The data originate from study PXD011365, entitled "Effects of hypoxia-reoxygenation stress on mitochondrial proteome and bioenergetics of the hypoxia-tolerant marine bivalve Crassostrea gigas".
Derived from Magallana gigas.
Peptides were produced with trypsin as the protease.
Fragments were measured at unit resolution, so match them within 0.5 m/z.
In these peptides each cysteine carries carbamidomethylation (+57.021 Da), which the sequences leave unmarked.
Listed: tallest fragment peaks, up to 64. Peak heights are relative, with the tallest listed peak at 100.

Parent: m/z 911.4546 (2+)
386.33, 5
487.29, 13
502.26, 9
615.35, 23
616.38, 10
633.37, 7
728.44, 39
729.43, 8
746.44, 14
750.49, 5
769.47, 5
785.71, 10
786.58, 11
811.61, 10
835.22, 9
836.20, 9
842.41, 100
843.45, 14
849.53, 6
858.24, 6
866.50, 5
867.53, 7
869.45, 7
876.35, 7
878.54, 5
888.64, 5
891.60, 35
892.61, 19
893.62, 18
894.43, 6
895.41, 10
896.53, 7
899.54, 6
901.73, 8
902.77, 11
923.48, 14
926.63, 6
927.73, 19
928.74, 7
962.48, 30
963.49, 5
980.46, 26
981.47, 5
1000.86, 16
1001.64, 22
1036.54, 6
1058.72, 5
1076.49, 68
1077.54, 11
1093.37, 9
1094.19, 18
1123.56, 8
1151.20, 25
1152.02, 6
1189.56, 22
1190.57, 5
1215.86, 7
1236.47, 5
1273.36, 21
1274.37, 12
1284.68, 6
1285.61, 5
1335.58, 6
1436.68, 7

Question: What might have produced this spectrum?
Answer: SIFGDLLYAPEETPNR, confident, 99%

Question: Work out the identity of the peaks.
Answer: 386.33 y_3, 487.29 y_4, 842.41 y_7, 1076.49 y_9, 1189.56 y_10, 811.61 y_14 2+, 633.37 b_6, 746.44 b_7, 980.46 b_9, 1335.58 b_12, 1436.68 b_13, 895.41 y_8-H2O, 1284.68 y_11-H2O, 502.26 b_5-H2O, 615.35 b_6-H2O, 728.44 b_7-H2O, 962.48 b_9-H2O, 902.77 p-H2O 2+, 729.43 b_7-H2O M+1, 843.45 y_7 M+1, 896.53 y_8-H2O M+1, 981.47 b_9 M+1, 1190.57 y_10 M+1

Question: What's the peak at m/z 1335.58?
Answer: You are looking at b_12 at m/z 1335.58, which corresponds to the first 12 residues (SIFGDLLYAPEE), charge 1+.

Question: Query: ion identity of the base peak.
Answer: The peak at m/z 842.41 is assigned to y_7, which represents the last 7 residues (PEETPNR), charge 1+.

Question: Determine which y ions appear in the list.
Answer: y3, y4, y7, y9, y10 and y14.